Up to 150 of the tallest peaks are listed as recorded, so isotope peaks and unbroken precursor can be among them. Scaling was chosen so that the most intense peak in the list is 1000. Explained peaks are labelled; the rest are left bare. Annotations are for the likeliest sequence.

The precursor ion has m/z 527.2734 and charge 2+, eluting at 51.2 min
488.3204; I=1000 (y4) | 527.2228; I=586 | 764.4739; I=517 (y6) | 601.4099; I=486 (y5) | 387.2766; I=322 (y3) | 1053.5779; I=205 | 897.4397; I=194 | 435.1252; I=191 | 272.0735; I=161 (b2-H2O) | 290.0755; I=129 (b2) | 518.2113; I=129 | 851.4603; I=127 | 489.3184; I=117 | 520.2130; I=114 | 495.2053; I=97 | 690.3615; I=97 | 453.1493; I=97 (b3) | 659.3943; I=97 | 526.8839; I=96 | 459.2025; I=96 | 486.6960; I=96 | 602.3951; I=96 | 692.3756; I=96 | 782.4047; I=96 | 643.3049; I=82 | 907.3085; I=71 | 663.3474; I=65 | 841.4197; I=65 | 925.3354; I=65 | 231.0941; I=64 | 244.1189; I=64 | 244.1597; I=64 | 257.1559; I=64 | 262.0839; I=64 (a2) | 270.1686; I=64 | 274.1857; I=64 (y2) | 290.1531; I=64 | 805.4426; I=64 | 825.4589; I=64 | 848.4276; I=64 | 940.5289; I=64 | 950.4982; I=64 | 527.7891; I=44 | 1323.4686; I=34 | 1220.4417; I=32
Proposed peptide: EC(+57.02)YITLVR
Conf.: 99%
Modifications: carbamidomethylation on C2 | Precursor error: -0.2 ppm | Organism: Oncorhynchus mykiss | Observed mass: 1052.532 Da | Residues whose order the peaks leave open: E1-C2, V7-R8

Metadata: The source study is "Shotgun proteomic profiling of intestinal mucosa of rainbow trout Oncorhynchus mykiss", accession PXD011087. Material from Oncorhynchus mykiss was analysed. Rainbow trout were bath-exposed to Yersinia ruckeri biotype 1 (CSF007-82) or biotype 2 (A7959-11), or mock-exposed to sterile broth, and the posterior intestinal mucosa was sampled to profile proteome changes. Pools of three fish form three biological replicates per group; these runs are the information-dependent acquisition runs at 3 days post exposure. Conditions of this sample: material: posterior intestinal mucosa; treatment: mock exposure (sterile tryptic soya broth); time: 3 days post exposure; extract: FASP tryptic digest. Digestion: trypsin. The mass spectrometer was TripleTOF 5600.